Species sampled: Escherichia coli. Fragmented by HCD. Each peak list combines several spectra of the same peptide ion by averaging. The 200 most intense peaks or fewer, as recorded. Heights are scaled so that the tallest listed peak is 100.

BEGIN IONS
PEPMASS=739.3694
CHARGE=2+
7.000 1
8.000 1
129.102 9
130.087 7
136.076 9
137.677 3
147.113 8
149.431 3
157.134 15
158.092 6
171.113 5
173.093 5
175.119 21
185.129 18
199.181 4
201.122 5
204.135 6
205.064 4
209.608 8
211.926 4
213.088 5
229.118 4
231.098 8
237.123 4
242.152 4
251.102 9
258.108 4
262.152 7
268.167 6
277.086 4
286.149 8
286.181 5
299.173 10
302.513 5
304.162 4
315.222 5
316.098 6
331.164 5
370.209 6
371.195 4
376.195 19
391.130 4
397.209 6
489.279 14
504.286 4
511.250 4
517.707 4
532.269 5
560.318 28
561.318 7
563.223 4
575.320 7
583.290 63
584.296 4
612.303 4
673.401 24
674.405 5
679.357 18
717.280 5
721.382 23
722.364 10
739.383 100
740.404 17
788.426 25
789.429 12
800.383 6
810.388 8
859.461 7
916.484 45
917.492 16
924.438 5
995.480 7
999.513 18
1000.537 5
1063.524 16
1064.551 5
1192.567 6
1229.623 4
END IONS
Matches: {"LATEM[+15.9949]GADLAINSR": "high, 99%"}
Mods: oxidation on M5
Theoretical neutral mass: 1476.7242 Da
Share of listed intensity explained: 48%
Bond coverage: 12 of 13
Order taken from the database: L1-A2
Marked peaks: 916.484 = y9, 560.318 = y5, 788.426 = y7, 673.401 = y6, 175.119 = y1, 376.195 = y3, 999.513 = y10-CH4SO, 185.129 = b2, 1063.524 = y10, 917.492 = y9 13C, 157.134 = a2, 489.279 = y4, 789.429 = y7 13C, 299.173 = int AIN, 231.098 = int TE, 262.152 = y2, 561.318 = y5 13C, 859.461 = y8, 268.167 = b3-H2O, 397.209 = b4-H2O, 1192.567 = y11, 158.092 = y1-NH3, 532.269 = y10^2, 213.088 = int TE-H2O, 286.181 = b3, 201.122 = int DL-CO, 173.093 = int AT, 674.405 = y6 13C, 391.130 = int M[+15.9949]GAD, 1229.623 = y12-CH4SO, 229.118 = int DL, 371.195 = int ADLA, 277.086 = int EM[+15.9949], 205.064 = int M[+15.9949]G